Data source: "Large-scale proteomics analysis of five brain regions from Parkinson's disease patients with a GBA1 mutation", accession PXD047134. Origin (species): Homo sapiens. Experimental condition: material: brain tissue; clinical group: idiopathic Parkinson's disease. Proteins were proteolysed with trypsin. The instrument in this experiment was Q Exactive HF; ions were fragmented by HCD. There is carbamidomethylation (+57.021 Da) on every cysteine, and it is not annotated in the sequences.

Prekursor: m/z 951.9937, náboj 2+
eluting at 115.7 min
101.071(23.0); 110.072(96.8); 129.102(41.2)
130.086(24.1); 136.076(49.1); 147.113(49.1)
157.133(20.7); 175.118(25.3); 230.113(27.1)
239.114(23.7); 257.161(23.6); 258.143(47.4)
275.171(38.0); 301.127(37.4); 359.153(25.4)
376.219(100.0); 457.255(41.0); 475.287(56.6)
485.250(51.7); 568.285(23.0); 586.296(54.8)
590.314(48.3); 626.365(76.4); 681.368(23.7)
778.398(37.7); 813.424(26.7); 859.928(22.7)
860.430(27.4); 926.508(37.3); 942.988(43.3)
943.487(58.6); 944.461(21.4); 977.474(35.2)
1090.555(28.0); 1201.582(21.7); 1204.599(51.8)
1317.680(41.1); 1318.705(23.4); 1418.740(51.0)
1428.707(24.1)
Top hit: AIYHTLNLCNIDVTQK [99%]
Modified residues: only the fixed ones
Precursor error: +3.1 ppm
Bond coverage: 12 of 15
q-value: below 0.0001
Protein match: V-type proton ATPase 116 kDa subunit a 1 (ATP6V0A1, Q93050)
Protein's organism: Homo sapiens
Residues whose order the peaks leave open: A1-I2, C9-I11
Assigned peaks: 101.07 (immonium Q); 110.07 (immonium H); 129.10 (y1-H2O); 130.09 (y1-NH3); 136.08 (immonium Y); 147.11 (y1); 157.13 (a2); 230.11 (int(TQ)); 239.11 (int(HT)); 257.16 (y2-H2O); 258.14 (y2-NH3); 275.17 (y2); 301.13 (int(YH)); 376.22 (y3); 457.26 (a4); 475.29 (y4); 485.25 (b4); 568.29 (b5-H2O); 586.30 (b5); 590.31 (y5); 681.37 (b6-H2O); 778.40 (y13++); 813.42 (b7); 859.93 (y14++); 860.43 (y14++ isotope); 926.51 (b8); 942.99 (precursor-H2O++); 943.49 (precursor-H2O++ isotope); 977.47 (y8); 1090.56 (y9); 1204.60 (y10); 1317.68 (y11); 1418.74 (y12)